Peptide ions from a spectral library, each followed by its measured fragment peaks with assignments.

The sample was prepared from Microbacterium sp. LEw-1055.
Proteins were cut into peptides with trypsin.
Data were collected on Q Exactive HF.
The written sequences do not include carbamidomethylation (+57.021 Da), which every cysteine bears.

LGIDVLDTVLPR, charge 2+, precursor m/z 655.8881
126.84	30	?
143.12	47	a2
150.48	27	?
158.54	27	?
171.11	39	b2
255.15	30	y2-NH3
272.17	33	y2
302.49	37	?
585.37	52	y5
700.39	89	y6
813.48	100	y7
1027.58	40	y9
Confidence: secure, 99%